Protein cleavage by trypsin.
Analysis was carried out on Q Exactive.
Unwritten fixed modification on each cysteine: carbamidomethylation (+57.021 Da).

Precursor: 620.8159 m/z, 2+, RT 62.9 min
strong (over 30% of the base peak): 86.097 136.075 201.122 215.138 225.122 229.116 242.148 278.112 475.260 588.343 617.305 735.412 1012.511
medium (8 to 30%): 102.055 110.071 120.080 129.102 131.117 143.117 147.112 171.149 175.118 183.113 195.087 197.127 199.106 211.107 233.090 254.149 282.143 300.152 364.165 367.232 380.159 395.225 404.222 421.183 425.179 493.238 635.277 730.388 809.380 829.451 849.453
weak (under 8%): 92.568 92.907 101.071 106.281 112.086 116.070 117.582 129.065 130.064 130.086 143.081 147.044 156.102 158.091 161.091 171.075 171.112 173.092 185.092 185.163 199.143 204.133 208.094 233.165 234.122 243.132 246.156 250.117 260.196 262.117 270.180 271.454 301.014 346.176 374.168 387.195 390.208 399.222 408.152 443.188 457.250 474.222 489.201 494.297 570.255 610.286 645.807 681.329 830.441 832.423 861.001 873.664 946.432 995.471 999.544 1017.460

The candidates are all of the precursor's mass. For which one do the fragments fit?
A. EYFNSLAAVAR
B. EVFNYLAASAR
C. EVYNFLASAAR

EVYNFLASAAR, listed as C. Count of matched b and y ions: 3 for A, 8 for B and 10 for C.

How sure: confident, 99%
Fragment ions:
- immonium L/I, 86.10
- a1, 102.06
- immonium R-NH3, 112.09
- immonium F, 120.08
- immonium Y, 136.08
- int AA, 143.08
- y1-NH3, 158.09
- y1, 175.12
- a2, 201.12
- b2-H2O, 211.11
- b2, 229.12
- int NF-CO, 234.12
- y2, 246.16
- int YN-CO, 250.12
- int NF, 262.12
- int YN, 278.11
- b3-H2O, 374.17
- y4-NH3, 387.20
- y4, 404.22
- int YNF, 425.18
- y5-H2O, 457.25
- y5, 475.26
- b4-NH3, 489.20
- y6, 588.34
- b5-H2O, 635.28
- y7, 735.41
- y8-NH3, 832.42
- y8, 849.45
- b9, 995.47
- y9, 1012.51
Likely interfering peptide: EIGIVLPVGCGK, 2+, precursor 621.35. Ions: y1 147.11, y2 204.13, b2 243.13, b3 300.15, y3 364.17, y4 421.18, y6 617.31, y7 730.39, y8 829.45